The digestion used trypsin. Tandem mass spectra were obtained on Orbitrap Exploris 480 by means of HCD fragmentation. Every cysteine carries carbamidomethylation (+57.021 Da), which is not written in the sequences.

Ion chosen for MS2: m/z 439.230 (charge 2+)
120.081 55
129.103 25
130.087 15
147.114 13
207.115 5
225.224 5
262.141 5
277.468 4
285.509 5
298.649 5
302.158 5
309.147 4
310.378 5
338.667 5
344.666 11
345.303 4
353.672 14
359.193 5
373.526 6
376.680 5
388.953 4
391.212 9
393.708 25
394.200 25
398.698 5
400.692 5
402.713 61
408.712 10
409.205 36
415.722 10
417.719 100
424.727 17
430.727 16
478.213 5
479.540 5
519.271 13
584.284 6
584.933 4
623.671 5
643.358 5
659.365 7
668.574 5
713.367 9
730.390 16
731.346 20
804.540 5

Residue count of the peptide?
Residue count: 7.

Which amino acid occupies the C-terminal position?
The residue is lysine (K).

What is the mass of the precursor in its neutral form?
First m/z − 1.00728, then × 2: 876.445 Da.

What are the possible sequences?
FSRQPDK (99%)

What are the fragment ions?
* 120.081 = imm(F)
* 129.103 = y1-H2O
* 130.087 = y1-NH3
* 147.114 = y1
* 207.115 = a2
* 262.141 = y2
* 359.193 = y3
* 391.212 = b3
* 519.271 = b4
* 643.358 = y5
* 713.367 = y6-NH3
* 730.390 = y6
* 731.346 = b6

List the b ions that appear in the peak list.
b3, b4 and b6.